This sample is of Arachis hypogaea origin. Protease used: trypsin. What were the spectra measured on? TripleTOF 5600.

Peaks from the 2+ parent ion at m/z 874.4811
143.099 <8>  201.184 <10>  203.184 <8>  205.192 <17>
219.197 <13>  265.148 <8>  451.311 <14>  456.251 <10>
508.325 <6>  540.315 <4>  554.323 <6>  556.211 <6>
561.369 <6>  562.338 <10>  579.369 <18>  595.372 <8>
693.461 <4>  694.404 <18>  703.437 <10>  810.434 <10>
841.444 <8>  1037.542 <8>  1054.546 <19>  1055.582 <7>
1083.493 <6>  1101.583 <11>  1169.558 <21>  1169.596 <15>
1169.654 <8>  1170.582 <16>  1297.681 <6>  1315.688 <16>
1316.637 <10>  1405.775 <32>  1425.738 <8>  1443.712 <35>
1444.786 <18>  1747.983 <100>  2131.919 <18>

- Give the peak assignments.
  451.31 [y1+], 579.37 [y2+], 694.40 [y3+], 1037.54 [y6+], 1405.78 [y9+], 456.25 [b4+], 1054.55 [b9+], 1169.60 [b10+]

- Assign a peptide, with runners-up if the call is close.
  INDIRVEVDDQK(itraq8) (almost certain, 99%)

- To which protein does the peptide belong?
  SHSP domain-containing protein (Ahy_B07g088599, A0A444YEY7), residues 191 to 202 (not unique: other genes encoding it, 3).